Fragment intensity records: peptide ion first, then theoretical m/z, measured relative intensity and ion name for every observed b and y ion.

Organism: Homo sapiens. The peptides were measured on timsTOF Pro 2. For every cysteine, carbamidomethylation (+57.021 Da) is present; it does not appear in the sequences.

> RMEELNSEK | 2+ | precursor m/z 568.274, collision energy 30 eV
276.155 | 40 y(2)
363.187 | 100 y(3)
417.191 | 47 b(3)
477.230 | 24 y(4)
546.234 | 44 b(4)
590.314 | 11 y(5)
659.318 | 32 b(5)
773.361 | 31 b(6)
848.400 | 35 y(7)
860.393 | 19 b(7)
989.436 | 45 b(8)

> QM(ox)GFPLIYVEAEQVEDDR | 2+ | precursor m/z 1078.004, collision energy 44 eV
276.101 | 59 b(2)
333.123 | 34 b(3)
480.191 | 56 b(4)
534.215 | 100 y(4)
633.284 | 16 y(5)
690.328 | 59 b(6)
761.342 | 40 y(6)
803.412 | 93 b(7)
961.422 | 41 y(8)
1065.544 | 44 b(9)
1090.465 | 16 y(9)
1189.533 | 54 y(10)
1194.586 | 50 b(10)
1352.596 | 34 y(11)

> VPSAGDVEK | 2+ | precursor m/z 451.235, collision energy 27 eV
276.155 | 72 y(2)
284.160 | 60 b(3)
375.224 | 100 y(3)
490.251 | 68 y(4)
527.246 | 49 b(6)
547.272 | 72 y(5)
618.309 | 79 y(6)
626.314 | 18 b(7)
705.341 | 74 y(7)
802.394 | 47 y(8)

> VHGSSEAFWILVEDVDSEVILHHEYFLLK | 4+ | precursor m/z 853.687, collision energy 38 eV
237.135 | 82 b(2)
260.197 | 76 y(2)
342.210 | 13 y(5)^2
408.188 | 37 b(8)^2
501.227 | 91 b(9)^2
557.769 | 62 b(10)^2
597.263 | 66 b(6)
614.311 | 95 b(11)^2
668.300 | 82 b(7)
815.368 | 57 b(8)
871.959 | 58 y(14)^2
921.493 | 100 y(15)^2
979.007 | 16 y(16)^2
1001.448 | 91 b(9)
1043.528 | 46 y(17)^2
1086.573 | 13 y(8)
1093.062 | 58 y(18)^2
1114.532 | 32 b(10)
1149.604 | 17 y(19)^2